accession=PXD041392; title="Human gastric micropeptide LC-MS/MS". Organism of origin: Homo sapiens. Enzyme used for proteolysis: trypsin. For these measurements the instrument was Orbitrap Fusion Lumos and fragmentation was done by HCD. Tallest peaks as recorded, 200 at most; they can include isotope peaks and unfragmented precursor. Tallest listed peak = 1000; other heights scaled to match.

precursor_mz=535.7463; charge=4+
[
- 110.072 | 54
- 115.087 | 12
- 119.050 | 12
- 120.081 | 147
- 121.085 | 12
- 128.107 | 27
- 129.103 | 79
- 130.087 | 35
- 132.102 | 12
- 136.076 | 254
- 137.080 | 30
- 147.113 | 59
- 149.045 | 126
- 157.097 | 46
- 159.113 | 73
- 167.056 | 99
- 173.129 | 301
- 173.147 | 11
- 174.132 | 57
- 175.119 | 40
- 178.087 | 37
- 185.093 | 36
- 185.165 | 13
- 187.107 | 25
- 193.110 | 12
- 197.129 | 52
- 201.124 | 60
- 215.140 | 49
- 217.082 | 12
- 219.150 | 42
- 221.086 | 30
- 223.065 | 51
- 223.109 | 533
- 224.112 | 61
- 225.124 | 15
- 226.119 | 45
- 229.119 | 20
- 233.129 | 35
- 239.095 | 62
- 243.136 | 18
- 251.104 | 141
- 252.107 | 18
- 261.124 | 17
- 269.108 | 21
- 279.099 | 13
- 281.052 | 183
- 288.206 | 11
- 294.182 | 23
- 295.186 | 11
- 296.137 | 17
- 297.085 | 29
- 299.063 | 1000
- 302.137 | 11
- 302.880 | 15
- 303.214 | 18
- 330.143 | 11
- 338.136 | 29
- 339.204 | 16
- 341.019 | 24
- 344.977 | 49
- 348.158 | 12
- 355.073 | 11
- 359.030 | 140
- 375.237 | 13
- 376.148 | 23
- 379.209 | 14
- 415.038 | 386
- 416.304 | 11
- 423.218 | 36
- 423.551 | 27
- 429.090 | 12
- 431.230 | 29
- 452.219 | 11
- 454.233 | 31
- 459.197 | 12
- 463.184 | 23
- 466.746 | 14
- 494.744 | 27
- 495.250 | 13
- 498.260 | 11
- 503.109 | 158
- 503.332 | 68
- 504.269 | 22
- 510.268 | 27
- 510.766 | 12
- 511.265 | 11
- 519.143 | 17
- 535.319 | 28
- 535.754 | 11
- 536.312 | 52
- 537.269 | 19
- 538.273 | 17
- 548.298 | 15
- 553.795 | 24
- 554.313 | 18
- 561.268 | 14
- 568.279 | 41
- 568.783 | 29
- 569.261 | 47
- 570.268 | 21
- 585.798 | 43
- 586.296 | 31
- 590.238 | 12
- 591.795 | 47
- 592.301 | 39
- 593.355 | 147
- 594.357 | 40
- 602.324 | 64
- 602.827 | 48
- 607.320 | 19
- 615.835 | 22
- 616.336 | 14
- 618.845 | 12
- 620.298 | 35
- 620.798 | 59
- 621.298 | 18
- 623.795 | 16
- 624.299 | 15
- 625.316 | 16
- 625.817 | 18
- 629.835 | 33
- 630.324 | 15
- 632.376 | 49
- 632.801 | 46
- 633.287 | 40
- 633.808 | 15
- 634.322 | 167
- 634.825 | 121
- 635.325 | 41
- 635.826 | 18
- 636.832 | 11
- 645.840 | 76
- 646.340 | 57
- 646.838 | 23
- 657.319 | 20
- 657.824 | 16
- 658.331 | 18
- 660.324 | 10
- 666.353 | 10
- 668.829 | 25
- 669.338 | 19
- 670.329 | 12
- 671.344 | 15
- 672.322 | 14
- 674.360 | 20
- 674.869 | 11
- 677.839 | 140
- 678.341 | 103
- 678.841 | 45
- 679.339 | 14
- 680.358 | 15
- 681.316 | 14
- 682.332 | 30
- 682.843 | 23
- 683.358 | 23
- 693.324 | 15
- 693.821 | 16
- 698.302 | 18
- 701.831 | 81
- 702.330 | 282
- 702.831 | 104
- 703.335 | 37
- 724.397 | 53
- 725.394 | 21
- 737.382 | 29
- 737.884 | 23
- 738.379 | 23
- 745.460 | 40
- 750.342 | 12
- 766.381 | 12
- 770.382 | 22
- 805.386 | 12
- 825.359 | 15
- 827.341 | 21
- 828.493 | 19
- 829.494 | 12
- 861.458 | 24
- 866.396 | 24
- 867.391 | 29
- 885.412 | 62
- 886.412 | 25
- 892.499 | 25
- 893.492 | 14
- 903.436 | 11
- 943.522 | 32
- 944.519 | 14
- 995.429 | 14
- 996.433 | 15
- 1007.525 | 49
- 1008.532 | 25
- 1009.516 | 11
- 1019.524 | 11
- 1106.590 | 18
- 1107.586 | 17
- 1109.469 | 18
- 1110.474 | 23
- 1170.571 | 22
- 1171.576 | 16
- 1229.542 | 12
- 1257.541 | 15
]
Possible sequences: {"PQLDDEEMYSAHMPAHLR": "fairly high"}
Modifications: none
Mass error: +2.2 ppm
Share of listed intensity explained: 12%
Stretches of unproven order: P1-Q2, P14-H16
Annotation: {"175.119": "y1", "288.206": "y2", "593.355": "y5", "724.397": "y6", "861.458": "y7", "431.230": "y7^2+", "466.746": "y8^2+", "1019.524": "y9", "510.268": "y9^2+", "591.795": "y10^2+", "657.319": "y11^2+", "226.119": "b2", "339.204": "b3", "454.233": "b4", "569.261": "b5", "698.302": "b6", "827.341": "b7", "110.072": "H immonium", "136.076": "Y immonium", "137.080": "Y immonium M+1", "510.766": "y9^2+ M+1", "511.265": "y9^2+ M+2", "570.268": "b5 M+1", "592.301": "y10^2+ M+1", "594.357": "y5 M+1", "657.824": "y11^2+ M+1", "658.331": "y11^2+ M+2", "725.394": "y6 M+1"}